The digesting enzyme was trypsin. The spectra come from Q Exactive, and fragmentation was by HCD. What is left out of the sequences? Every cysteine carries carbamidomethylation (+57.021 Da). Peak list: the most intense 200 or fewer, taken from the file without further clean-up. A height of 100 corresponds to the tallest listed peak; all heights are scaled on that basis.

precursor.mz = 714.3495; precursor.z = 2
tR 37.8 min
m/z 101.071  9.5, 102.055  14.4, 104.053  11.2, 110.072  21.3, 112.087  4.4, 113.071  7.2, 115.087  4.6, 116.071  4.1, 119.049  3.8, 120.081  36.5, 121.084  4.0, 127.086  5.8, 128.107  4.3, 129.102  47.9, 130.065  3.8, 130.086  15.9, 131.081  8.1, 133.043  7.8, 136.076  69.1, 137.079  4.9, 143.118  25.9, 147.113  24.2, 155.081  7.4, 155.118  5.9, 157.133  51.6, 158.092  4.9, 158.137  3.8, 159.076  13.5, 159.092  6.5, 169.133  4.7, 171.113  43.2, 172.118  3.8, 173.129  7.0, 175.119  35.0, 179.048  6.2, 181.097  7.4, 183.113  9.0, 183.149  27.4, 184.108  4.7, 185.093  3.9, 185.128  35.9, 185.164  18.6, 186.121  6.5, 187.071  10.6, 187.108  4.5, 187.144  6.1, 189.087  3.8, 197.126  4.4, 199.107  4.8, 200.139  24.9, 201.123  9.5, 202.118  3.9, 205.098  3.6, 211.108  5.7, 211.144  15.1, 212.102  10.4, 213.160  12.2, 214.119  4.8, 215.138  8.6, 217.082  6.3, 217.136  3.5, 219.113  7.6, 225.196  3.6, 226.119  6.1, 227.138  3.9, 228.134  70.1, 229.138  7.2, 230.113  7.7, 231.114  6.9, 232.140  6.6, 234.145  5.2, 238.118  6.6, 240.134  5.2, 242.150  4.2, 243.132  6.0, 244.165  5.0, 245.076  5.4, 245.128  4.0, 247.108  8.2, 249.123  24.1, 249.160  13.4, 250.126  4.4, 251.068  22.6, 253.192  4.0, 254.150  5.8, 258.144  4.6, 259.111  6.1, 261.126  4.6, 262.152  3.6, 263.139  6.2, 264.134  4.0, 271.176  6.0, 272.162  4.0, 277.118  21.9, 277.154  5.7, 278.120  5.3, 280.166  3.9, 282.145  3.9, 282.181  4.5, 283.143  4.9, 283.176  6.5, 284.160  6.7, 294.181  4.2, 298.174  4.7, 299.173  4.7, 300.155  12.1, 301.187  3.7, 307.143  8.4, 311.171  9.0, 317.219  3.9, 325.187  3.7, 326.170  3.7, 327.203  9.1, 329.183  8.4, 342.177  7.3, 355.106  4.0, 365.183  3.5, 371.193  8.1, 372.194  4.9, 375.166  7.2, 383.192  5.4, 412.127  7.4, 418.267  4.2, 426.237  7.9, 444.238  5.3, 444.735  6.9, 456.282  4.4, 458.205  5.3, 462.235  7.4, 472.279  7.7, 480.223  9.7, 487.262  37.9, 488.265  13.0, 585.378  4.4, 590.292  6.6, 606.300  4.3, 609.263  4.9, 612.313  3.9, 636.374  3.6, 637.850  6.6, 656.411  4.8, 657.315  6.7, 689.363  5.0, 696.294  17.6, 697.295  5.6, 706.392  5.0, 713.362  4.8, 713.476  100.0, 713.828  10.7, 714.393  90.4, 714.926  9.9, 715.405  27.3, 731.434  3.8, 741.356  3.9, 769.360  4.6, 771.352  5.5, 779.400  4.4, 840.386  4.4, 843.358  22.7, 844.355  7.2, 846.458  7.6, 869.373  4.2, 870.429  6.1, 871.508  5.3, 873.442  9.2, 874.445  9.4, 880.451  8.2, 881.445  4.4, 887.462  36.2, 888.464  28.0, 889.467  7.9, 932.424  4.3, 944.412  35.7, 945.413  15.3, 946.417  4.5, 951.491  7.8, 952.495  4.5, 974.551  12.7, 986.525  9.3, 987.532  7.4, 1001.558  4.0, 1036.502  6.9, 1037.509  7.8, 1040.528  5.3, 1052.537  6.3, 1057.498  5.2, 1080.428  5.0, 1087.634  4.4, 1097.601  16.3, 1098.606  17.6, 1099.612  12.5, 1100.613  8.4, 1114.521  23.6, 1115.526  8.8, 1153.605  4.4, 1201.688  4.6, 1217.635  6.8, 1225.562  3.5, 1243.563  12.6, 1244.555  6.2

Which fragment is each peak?
mz,ion
157.13,a2
120.08,Imm-F
185.13,b2
944.41,y8
175.12,y1
1114.52,y10
843.36,y7
696.29,y6
945.41,y8 isotope
102.06,Imm-E
1243.56,y11
300.16,internal LEG
104.05,Imm-M
480.22,y4
1115.53,y10 isotope
371.19,b4
844.36,y7 isotope
254.15,internal GLT-H2O
697.30,y6 isotope
1057.50,y9
609.26,y5
158.09,y1-NH3
946.42,y8 2nd isotope
112.09,Imm-R-NH3
272.16,internal GLT
245.13,y2-NH3
121.08,Imm-F isotope
282.15,internal LEG-H2O
158.14,a2 isotope
262.15,y2
1225.56,y11-H2O

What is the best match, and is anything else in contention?
ALEGLTFSESMSR 99%